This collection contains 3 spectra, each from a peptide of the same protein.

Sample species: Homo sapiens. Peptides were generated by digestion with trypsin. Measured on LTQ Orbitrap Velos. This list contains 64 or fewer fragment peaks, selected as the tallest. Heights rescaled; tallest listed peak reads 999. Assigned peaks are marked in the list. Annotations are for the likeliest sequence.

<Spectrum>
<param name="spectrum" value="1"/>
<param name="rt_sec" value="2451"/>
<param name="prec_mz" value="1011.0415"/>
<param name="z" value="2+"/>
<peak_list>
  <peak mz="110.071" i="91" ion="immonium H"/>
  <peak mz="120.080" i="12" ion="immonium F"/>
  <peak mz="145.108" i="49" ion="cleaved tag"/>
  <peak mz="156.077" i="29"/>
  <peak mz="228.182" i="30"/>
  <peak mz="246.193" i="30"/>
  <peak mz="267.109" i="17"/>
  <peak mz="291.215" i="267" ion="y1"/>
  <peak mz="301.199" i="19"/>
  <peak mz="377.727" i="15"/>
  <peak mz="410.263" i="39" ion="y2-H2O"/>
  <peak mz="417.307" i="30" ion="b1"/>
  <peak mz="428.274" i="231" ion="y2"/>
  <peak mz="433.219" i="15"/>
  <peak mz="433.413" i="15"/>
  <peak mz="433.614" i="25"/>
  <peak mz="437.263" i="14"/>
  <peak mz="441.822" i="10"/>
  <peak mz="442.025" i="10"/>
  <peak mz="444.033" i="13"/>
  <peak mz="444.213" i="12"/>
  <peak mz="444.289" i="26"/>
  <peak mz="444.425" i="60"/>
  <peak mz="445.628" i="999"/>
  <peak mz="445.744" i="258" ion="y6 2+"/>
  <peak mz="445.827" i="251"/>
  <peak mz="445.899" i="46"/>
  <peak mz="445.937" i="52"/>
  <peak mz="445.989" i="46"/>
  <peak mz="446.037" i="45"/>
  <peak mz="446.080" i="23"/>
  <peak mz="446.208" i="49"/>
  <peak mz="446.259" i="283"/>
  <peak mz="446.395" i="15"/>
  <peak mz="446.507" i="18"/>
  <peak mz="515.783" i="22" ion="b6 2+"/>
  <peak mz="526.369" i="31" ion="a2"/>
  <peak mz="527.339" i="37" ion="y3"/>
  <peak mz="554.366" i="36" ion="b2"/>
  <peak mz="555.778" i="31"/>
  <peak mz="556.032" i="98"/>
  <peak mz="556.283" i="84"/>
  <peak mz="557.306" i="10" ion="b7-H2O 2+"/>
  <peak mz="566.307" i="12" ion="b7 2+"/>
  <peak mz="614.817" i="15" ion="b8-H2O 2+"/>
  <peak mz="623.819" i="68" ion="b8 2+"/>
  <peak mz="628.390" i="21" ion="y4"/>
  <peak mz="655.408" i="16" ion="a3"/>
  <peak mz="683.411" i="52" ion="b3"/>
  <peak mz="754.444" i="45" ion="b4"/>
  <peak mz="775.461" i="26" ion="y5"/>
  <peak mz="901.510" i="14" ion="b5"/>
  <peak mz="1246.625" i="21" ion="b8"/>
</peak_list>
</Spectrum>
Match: (itraq4)-K(itraq4)HEAFETDFTVHK(itraq4)
Match probability: 99%

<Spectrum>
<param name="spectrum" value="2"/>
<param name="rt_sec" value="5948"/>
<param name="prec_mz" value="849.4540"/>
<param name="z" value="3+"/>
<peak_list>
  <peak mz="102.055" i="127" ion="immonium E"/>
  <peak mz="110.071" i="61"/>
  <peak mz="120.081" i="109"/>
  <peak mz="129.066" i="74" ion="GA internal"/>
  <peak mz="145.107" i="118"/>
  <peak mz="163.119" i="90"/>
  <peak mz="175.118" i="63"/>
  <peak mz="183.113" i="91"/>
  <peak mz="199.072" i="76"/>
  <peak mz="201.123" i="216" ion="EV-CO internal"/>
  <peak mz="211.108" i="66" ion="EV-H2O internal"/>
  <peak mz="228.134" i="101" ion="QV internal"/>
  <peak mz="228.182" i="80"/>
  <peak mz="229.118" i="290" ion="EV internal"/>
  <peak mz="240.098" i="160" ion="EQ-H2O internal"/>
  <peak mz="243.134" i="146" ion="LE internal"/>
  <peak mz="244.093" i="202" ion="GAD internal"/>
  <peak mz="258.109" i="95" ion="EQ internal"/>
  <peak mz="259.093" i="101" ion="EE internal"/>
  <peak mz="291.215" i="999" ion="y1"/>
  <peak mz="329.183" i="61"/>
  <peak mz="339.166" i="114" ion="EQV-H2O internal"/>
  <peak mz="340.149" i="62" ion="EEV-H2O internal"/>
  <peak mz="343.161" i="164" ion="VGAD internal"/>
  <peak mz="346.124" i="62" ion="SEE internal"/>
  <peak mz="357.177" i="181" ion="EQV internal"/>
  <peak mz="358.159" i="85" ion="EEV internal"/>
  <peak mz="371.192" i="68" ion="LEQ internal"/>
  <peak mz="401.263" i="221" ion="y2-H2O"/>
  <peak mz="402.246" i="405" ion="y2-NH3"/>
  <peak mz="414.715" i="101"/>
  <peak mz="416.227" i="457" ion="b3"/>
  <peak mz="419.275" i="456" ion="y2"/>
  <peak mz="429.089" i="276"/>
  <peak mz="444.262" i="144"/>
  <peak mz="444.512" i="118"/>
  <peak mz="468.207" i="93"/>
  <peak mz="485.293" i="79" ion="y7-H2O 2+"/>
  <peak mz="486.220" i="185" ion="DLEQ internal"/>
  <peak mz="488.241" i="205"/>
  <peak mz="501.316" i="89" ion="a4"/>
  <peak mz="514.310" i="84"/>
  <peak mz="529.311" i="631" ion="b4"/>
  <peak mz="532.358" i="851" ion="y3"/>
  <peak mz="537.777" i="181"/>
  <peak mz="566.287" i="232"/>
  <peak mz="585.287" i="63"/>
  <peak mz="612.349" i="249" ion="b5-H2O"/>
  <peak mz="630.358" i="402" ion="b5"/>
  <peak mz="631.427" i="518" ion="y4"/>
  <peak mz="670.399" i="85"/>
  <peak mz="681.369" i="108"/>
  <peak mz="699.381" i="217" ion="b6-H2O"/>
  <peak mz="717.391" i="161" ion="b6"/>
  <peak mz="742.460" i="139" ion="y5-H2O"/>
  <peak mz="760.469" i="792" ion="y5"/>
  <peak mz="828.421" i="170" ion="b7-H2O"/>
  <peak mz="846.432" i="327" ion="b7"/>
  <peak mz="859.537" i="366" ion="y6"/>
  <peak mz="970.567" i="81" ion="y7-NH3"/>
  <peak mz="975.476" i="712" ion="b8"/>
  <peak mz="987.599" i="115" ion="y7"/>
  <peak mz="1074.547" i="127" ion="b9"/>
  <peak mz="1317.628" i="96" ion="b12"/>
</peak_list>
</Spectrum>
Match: (itraq4)-EAALTSEEVGADLEQVEVLQK(itraq4)
Match probability: 99%

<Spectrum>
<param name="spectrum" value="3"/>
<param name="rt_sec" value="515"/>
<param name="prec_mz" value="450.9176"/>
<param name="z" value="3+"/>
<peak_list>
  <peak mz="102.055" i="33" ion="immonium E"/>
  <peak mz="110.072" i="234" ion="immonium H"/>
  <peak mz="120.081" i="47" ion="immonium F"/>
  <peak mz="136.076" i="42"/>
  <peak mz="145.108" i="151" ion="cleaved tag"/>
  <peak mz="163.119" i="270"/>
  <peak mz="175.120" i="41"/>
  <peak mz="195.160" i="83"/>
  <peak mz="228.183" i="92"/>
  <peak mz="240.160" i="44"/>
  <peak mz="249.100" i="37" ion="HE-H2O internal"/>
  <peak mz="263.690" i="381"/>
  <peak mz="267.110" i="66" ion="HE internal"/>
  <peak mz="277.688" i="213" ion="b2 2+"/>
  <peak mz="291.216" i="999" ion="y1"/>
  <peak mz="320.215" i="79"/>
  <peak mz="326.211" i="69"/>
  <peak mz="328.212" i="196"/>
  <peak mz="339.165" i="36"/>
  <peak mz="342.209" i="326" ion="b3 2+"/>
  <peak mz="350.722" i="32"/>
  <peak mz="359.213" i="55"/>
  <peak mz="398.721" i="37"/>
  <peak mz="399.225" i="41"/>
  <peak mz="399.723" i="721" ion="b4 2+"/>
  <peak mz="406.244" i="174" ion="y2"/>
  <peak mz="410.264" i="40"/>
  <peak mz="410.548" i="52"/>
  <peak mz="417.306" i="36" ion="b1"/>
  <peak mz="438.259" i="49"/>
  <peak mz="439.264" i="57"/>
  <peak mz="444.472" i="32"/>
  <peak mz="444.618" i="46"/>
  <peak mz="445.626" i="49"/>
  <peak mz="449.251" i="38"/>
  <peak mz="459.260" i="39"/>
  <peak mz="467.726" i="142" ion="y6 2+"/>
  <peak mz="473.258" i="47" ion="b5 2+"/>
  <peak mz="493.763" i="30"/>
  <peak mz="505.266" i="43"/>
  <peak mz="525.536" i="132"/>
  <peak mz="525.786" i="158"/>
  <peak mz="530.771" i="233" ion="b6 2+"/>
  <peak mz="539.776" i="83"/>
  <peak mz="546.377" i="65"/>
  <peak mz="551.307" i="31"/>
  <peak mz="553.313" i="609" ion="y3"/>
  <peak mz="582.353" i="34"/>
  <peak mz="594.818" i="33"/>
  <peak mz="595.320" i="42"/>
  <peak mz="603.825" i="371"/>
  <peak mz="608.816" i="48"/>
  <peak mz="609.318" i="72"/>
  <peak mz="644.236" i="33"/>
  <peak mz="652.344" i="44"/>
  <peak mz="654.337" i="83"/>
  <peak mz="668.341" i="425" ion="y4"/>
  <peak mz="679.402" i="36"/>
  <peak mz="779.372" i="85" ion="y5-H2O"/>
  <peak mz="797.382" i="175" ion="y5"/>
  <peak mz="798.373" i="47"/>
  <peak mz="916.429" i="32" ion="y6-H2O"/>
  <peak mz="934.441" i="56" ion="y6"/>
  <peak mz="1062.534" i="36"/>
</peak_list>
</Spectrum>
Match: (itraq4)-K(itraq4)HEDFDK(itraq4)
Match probability: 99%

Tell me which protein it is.
Spectrin alpha chain, non-erythrocytic 1 (SPTAN1, Q13813).